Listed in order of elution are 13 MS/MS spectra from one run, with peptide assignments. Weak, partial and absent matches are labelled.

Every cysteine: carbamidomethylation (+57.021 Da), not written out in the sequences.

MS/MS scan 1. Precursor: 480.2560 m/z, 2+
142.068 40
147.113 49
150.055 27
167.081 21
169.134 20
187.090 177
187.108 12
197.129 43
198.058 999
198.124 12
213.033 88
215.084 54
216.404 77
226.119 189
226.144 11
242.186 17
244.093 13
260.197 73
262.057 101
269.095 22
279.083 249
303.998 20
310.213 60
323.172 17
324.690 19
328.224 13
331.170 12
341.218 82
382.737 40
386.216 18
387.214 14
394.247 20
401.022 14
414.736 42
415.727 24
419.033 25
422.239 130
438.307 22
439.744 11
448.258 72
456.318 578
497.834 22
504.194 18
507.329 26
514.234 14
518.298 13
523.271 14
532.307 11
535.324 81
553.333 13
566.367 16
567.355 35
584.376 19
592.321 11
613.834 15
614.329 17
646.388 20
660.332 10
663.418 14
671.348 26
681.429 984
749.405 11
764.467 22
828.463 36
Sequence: MM(ox)PQPVLK
Certainty: 0.99
Theoretical neutral mass: 958.4980 Da
Stretches of unproven order: P5-V6
Peak identities:
147.113	y1
260.197	y2
456.318	y4
584.376	y5
681.429	y6
341.218	y6^2
828.463	y7
414.736	y7^2
279.083	b2
504.194	b4
242.186	y2-H2O
438.307	y4-H2O
567.355	y5-NH3
764.467	y7-CH4SO
382.737	y7-CH4SO^2
215.084	b2-CH4SO
749.405	b7-CH4SO
448.258	parent-CH4SO^2
169.134	internal PV-CO
197.129	internal PV
198.124	internal PQ-CO
226.119	internal PQ
310.213	internal PVL
323.172	internal PQP
422.239	internal PQPV
535.324	internal PQPVL

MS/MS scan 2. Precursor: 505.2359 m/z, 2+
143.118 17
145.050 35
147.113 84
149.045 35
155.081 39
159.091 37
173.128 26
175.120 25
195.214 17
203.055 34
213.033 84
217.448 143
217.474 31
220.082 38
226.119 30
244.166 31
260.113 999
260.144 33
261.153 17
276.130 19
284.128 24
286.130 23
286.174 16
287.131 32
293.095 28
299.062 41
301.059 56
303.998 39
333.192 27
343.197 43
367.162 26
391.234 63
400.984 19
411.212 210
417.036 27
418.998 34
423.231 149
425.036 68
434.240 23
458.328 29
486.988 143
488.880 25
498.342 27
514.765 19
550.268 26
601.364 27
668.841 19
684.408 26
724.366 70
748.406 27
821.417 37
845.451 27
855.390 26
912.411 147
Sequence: PGEEYTWK
Certainty: 0.90
Theoretical neutral mass: 1008.4553 Da
Stretches of unproven order: E3-Y5
Peak identities:
147.113	y1
333.192	y2
434.240	y3
855.390	y6
912.411	y7
155.081	b2
159.091	W immonium

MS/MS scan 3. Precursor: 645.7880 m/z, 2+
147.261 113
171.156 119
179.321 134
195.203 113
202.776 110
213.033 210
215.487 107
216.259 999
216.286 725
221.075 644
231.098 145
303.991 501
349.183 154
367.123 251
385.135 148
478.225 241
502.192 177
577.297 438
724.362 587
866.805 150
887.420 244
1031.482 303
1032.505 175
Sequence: EEGSYFVESSR at M+1
Certainty: 0.99
Theoretical neutral mass: 1288.5572 Da
Stretches of unproven order: G3-S4, S9-R11
Peak identities:
349.183	y3
478.225	y4
577.297	y5
724.362	y6
887.420	y7
1031.482	y9
385.135	b4-H2O
231.098	a2

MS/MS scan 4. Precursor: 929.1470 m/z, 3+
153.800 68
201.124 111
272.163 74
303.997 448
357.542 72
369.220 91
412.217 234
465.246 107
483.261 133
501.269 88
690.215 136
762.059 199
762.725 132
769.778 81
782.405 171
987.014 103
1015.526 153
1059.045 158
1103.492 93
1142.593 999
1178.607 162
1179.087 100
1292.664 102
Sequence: TVAASAPASGPTPSLVASQTAHPGTSAPPR at M+1
Certainty: 0.55
Peak identities:
1142.593	y24^2
1292.664	y28^2
201.124	b2
272.163	b3
501.269	b6
412.217	b5-H2O
483.261	b6-H2O

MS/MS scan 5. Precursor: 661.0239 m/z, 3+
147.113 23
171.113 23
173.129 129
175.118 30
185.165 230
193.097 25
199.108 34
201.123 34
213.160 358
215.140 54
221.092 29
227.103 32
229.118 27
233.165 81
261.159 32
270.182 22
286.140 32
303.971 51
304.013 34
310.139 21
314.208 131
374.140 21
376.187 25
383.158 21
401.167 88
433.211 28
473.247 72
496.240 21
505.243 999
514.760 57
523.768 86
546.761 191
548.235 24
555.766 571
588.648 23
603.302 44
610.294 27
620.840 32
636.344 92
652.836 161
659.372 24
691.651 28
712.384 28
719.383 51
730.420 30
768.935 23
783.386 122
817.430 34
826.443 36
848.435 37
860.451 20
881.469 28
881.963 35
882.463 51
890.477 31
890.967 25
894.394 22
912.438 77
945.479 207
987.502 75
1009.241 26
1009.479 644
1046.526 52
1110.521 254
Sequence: TVQDLTLQDHVAGTAVVGR at M+1
Certainty: 0.55
Peak identities:
175.118	y1
659.372	y7
730.420	y8
712.384	y14^2
768.935	y15^2
826.443	y16^2
890.477	y17^2
201.123	b2
817.430	y16-H2O^2
881.963	y17-NH3^2
881.469	b8-H2O
882.463	b8-NH3
652.836	b12-NH3^2
173.129	a2

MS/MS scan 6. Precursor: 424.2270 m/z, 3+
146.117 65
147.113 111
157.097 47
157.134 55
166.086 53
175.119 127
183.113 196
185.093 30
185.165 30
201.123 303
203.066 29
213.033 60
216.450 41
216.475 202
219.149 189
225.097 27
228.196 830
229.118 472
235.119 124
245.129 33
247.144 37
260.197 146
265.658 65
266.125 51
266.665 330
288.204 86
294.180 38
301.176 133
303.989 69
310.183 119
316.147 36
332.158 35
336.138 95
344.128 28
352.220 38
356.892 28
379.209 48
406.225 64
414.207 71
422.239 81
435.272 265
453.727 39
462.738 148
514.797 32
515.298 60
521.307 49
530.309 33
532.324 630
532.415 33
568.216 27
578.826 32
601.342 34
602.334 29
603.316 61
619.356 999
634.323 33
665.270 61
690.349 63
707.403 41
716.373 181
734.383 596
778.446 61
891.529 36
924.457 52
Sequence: VFVPHSPMDLK at M+1
Certainty: 0.90
Theoretical neutral mass: 1268.6587 Da
Stretches of unproven order: V1-F2, P7-D9
Peak identities:
147.113	y1
260.197	y2
603.316	y5
690.349	y6
414.207	y7^2
924.457	y8
462.738	y8^2
247.144	b2
453.727	y8-H2O^2
219.149	a2

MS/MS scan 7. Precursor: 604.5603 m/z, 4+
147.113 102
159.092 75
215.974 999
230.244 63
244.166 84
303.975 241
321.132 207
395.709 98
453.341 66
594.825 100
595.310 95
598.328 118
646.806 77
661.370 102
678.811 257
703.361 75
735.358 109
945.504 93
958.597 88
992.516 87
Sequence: RLAAEGVTFIGPDTHAIQAM(ox)GDK at M+1
Certainty: 0.60
Peak identities:
147.113	y1
678.811	y13^2
735.358	y14^2
598.328	b6
945.504	b9

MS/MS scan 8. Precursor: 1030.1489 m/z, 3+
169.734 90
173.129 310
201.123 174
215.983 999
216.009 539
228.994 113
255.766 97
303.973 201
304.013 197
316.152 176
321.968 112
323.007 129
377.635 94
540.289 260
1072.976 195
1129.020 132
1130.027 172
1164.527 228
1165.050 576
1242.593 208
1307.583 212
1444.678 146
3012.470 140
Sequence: SLDSAEGVALAEEQSENNSSNSDIVHVER at M+2
Certainty: 0.60
Peak identities:
540.289	y4
1242.593	y11
1129.020	y20^2
1164.527	y21^2
201.123	b2
316.152	b3
173.129	a2

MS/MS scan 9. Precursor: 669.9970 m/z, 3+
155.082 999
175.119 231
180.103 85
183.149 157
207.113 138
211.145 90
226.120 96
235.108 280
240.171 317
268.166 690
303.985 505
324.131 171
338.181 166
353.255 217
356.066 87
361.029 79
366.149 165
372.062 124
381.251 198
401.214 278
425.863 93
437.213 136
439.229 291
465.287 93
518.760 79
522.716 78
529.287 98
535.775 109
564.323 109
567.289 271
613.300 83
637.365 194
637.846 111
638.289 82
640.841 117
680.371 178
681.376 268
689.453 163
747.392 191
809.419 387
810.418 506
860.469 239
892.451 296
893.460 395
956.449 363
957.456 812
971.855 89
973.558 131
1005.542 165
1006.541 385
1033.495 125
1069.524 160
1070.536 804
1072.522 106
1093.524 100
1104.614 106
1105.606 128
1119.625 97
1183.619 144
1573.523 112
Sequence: ADHLPGVHFFTATPDPER at M+1
Certainty: 0.75
Peak identities:
175.119	y1
401.214	y3
613.300	y5
1033.495	y9
324.131	b3
437.213	b4

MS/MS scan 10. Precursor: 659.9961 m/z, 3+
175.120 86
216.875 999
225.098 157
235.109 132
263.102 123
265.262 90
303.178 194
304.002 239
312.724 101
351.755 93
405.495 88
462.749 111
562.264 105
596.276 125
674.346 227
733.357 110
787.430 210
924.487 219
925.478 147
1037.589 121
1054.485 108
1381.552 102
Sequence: HSTDEQELIHLIEEQR at M+1
Certainty: 0.90
Theoretical neutral mass: 1975.9599 Da
Stretches of unproven order: H1-S2, T3-I9, I12-E14
Peak identities:
175.120	y1
303.178	y2
674.346	y5
787.430	y6
924.487	y7
462.749	y7^2
225.098	b2

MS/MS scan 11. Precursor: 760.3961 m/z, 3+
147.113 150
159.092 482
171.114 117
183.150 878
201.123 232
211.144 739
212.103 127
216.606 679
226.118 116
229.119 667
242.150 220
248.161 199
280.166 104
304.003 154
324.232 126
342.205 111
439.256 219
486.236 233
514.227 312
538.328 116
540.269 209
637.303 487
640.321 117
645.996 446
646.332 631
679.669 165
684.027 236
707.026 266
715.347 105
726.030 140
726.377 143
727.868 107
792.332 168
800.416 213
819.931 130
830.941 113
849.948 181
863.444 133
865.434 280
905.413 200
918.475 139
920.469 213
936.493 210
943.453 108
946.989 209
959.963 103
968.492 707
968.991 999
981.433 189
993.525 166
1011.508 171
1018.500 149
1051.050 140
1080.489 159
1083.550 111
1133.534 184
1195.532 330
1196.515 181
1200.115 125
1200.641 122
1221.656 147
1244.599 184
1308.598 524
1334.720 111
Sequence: IDLPNSGM(ox)VILDKPLDYETK at M+2
Certainty: 0.99
Theoretical neutral mass: 2276.1610 Da
Stretches of unproven order: I1-D2, N5-S6, G7-V9, L11-D12, P14-D16, Y17-E18
Peak identities:
147.113	y1
248.161	y2
540.269	y4
865.434	y7
993.525	y8
1221.656	y10
1334.720	y11
968.492	y17^2
645.996	y17^3
229.119	b2
342.205	b3
439.256	b4
640.321	b6
943.453	b9
936.493	y17-CH4SO^2
201.123	a2
646.332	y17^3+i
968.991	y17^2+i

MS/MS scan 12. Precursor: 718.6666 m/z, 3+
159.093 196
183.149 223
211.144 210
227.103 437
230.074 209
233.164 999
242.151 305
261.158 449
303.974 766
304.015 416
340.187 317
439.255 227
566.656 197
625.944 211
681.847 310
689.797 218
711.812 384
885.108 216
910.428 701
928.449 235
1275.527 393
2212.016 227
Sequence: FIQDNIFGICAHMTEDNK at M+1
Certainty: 0.60
Peak identities:
1275.527	y11
711.812	y12^2
261.158	b2
233.164	a2

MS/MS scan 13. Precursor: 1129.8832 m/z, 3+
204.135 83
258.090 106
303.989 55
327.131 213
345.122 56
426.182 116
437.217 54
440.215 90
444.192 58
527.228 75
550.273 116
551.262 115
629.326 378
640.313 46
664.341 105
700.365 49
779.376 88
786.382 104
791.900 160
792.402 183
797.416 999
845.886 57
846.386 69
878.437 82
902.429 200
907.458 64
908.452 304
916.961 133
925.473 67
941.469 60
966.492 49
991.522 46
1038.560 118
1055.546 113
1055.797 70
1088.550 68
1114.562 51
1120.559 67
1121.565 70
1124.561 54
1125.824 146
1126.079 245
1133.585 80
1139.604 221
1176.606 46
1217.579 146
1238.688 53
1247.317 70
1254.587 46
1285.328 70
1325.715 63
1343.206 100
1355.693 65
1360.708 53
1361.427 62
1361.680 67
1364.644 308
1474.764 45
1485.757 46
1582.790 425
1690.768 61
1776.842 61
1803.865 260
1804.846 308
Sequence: LGGNAHPFFFEFPDNLPCSVTLQPAPNDVGK at M+2
Certainty: 0.99
Theoretical neutral mass: 3384.6237 Da
Stretches of unproven order: L1-H6, P7-F9, F10-E11, P13-N15, P17-C18, P26-V29, G30-K31
Peak identities:
204.135	y2
629.326	y6
700.365	y7
797.416	y8
925.473	y9
1038.560	y10
1139.604	y11
1238.688	y12
1325.715	y13
1582.790	y15
791.900	y15^2
550.273	b6
941.469	b9
1217.579	b11
1364.644	b12
1690.768	b15
845.886	b15^2
1803.865	b16
902.429	b16^2
907.458	y9-H2O
908.452	y9-NH3
258.090	internal PC
327.131	internal PDN
345.122	internal PCS
440.215	internal PDNL
444.192	internal PCSV
792.402	y15^2+i
846.386	b15^2+i

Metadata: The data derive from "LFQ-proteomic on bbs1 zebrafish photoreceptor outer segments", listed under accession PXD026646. The specimen is from Danio rerio. Outer segments isolated from dissected retinae, sucrose gradient enrichment, iST kit digestion (trypsin), iRT spike-in; nanoLC C18 (M-Class) on Q Exactive HF-X, DDA top20 HCD, label-free quantification. Experimental condition: material: photoreceptor outer segments (retina); genotype: bbs1 knockout; time: adult, 5 months; extract: sucrose gradient enriched outer segments. Proteins were digested with trypsin. Fragmentation type: HCD.